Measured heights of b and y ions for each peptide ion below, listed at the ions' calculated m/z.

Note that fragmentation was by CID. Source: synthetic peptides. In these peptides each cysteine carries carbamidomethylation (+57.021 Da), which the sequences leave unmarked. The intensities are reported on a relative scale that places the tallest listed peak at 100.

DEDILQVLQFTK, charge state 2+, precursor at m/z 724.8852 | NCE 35
245.0768 : 5 [b2]
248.1605 : 5 [y2]
360.1038 : 31 [b3]
368.2236 : 1 [y6++]
395.2289 : 45 [y3]
432.2529 : 1 [y7++]
473.1878 : 30 [b4]
523.2875 : 100 [y4]
545.3370 : 1 [y9++]
586.2719 : 38 [b5]
602.8505 : 3 [y10++]
636.3715 : 61 [y5]
667.3718 : 1 [y11++]
714.3304 : 20 [b6]
735.4399 : 41 [y6]
813.3989 : 57 [b7]
863.4985 : 78 [y7]
926.4829 : 96 [b8]
976.5826 : 81 [y8]
1054.5415 : 43 [b9]
1089.6666 : 8 [y9]
1201.6100 : 20 [b10]
1204.6936 : 13 [y10]
1302.6576 : 76 [b11]

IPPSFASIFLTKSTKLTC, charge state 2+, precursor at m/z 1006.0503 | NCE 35
526.2944 : 5 [y9++]
613.3344 : 8 [b6]
622.3229 : 4 [y5]
695.3925 : 2 [b13++]
700.3665 : 2 [b7]
709.3549 : 11 [y6]
809.9638 : 30 [b15++]
813.4505 : 15 [b8]
837.4499 : 13 [y7]
852.4554 : 6 [y15++]
866.5058 : 36 [b16++]
900.9819 : 29 [y16++]
917.0297 : 38 [b17++]
938.4976 : 20 [y8]
949.5082 : 100 [y17++]
960.5189 : 18 [b9]
1051.5817 : 8 [y9]
1073.6030 : 6 [b10]
1198.6500 : 16 [y10]
1398.7661 : 10 [y12]
1469.8032 : 4 [y13]
1618.9203 : 3 [b15]
1800.9564 : 15 [y16]

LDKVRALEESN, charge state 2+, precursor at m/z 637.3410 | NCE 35
220.0928 : 6 [y2]
229.1183 : 5 [b2]
342.2136 : 1 [b6++]
349.1354 : 10 [y3]
357.2133 : 5 [b3]
398.7556 : 4 [b7++]
456.2816 : 26 [b4]
459.2380 : 2 [y8++]
463.2769 : 22 [b8++]
478.1780 : 12 [y4]
523.2855 : 100 [y9++]
527.7982 : 72 [b9++]
571.3142 : 82 [b10++]
580.7990 : 20 [y10++]
591.2620 : 8 [y5]
612.3828 : 27 [b5]
662.2991 : 3 [y6]
683.4199 : 16 [b6]
796.5040 : 76 [b7]
818.4003 : 32 [y7]
917.4687 : 27 [y8]
925.5466 : 59 [b8]
1045.5636 : 5 [y9]
1054.5891 : 27 [b9]
1141.6212 : 7 [b10]
1160.5906 : 1 [y10]

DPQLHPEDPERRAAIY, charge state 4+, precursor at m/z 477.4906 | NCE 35
182.0812 : 5 [y1]
213.0870 : 7 [b2]
293.4996 : 1 [y7+++]
295.1652 : 1 [y2]
296.1479 : 4 [b5++]
297.1739 : 1 [y5++]
341.1456 : 4 [b3]
364.1928 : 1 [y9+++]
366.2024 : 1 [y3]
375.2245 : 19 [y6++]
407.2070 : 5 [y10+++]
409.1956 : 24 [b7++]
437.2395 : 4 [y4]
438.8740 : 3 [b11+++]
439.7458 : 100 [y7++]
454.2296 : 14 [b4]
466.7090 : 57 [b8++]
485.2443 : 13 [y12+++]
488.2722 : 7 [y8++]
490.9077 : 1 [b12+++]
514.5867 : 2 [b13+++]
515.2354 : 4 [b9++]
538.2657 : 3 [b14+++]
545.7856 : 9 [y9++]
575.9604 : 7 [b15+++]
579.7567 : 2 [b10++]
591.2885 : 14 [b5]
593.3406 : 5 [y5]
610.3069 : 3 [y10++]
657.8073 : 1 [b11++]
658.8333 : 36 [y11++]
688.3413 : 1 [b6]
727.3628 : 8 [y12++]
749.4417 : 1 [y6]
771.3764 : 1 [b13++]
783.9048 : 1 [y13++]
806.8950 : 1 [b14++]
817.3839 : 2 [b7]
847.9341 : 1 [y14++]
863.4370 : 1 [b15++]
878.4843 : 1 [y7]
896.4604 : 1 [y15++]
932.4108 : 1 [b8]
975.5370 : 1 [y8]
1029.4636 : 1 [b9]

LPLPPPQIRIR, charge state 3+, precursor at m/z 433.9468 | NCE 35
175.1190 : 1 [y1]
211.1441 : 14 [b2]
222.6557 : 1 [y3++]
279.1977 : 1 [y4++]
288.2030 : 1 [y2]
324.2282 : 9 [b3]
343.2270 : 1 [y5++]
391.7534 : 1 [y6++]
421.2809 : 1 [b4]
440.2798 : 5 [y7++]
444.3041 : 1 [y3]
488.8062 : 100 [y8++]
518.3337 : 1 [b5]
545.3482 : 24 [y9++]
557.3882 : 1 [y4]
563.3608 : 1 [b10++]
593.8746 : 11 [y10++]
615.3865 : 1 [b6]
685.4468 : 1 [y5]
743.4450 : 1 [b7]
782.4995 : 1 [y6]
879.5523 : 1 [y7]
976.6050 : 1 [y8]

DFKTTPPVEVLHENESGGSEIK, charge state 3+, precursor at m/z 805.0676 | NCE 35
260.1969 : 2 [y2]
263.1026 : 1 [b2]
267.1501 : 1 [y5++]
297.1501 : 1 [b5++]
339.1768 : 1 [y7++]
389.2395 : 1 [y3]
391.1976 : 3 [b3]
460.7196 : 1 [y9++]
476.2715 : 1 [y4]
492.2453 : 5 [b4]
508.2584 : 2 [b9++]
525.2409 : 2 [y10++]
533.2930 : 1 [y5]
590.3144 : 3 [y6]
593.2930 : 19 [b5]
593.7704 : 19 [y11++]
614.3346 : 2 [b11++]
650.3124 : 4 [y12++]
677.3464 : 12 [y7]
682.8641 : 6 [b12++]
690.3457 : 15 [b6]
699.8466 : 10 [y13++]
747.3854 : 13 [b13++]
764.3679 : 8 [y14++]
787.3985 : 31 [b7]
862.4285 : 11 [y16++]
868.9282 : 4 [b15++]
886.4669 : 4 [b8]
910.9549 : 100 [y17++]
912.4442 : 18 [b16++]
920.4319 : 10 [y9]
940.9549 : 2 [b17++]
961.4787 : 43 [y18++]
969.4656 : 3 [b18++]
1012.0026 : 78 [y19++]
1012.9816 : 19 [b19++]
1015.5095 : 7 [b9]
1049.4746 : 16 [y10]
1076.0500 : 6 [y20++]
1077.5029 : 16 [b20++]
1114.5779 : 3 [b10]
1134.0449 : 7 [b21++]
1149.5842 : 1 [y21++]
1186.5334 : 7 [y11]
1227.6620 : 2 [b11]
1299.6176 : 3 [y12]
1364.7208 : 1 [b12]
1398.6859 : 1 [y13]
1527.7285 : 1 [y14]
1607.8064 : 1 [b14]
1626.7970 : 1 [y15]
1723.8497 : 1 [y16]
1820.9025 : 1 [y17]

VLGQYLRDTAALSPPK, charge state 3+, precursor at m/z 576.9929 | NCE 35
171.1128 : 1 [y3++]
213.1598 : 5 [b2]
244.1656 : 1 [y2]
270.1812 : 1 [b3]
271.1708 : 1 [y5++]
306.6894 : 1 [y6++]
341.2183 : 5 [y3]
342.2080 : 1 [y7++]
392.7318 : 1 [y8++]
398.2398 : 1 [b4]
415.7478 : 1 [b7++]
428.2504 : 5 [y4]
450.2453 : 1 [y9++]
473.2613 : 1 [b8++]
523.7851 : 4 [b9++]
528.2958 : 3 [y10++]
541.3344 : 5 [y5]
559.3036 : 9 [b10++]
561.3031 : 1 [b5]
584.8379 : 3 [y11++]
594.8222 : 3 [b11++]
612.3715 : 9 [y6]
651.3643 : 6 [b12++]
666.3695 : 6 [y12++]
674.3872 : 1 [b6]
683.4086 : 4 [y7]
694.8802 : 9 [b13++]
730.3988 : 3 [y13++]
743.4066 : 1 [b14++]
758.9095 : 100 [y14++]
784.4564 : 1 [y8]
791.9330 : 1 [b15++]
815.4516 : 12 [y15++]
830.4883 : 1 [b7]
899.4833 : 1 [y9]
945.5153 : 1 [b8]
1046.5629 : 1 [b9]
1055.5844 : 1 [y10]
1117.6000 : 1 [b10]
1188.6372 : 1 [b11]
1388.7533 : 1 [b13]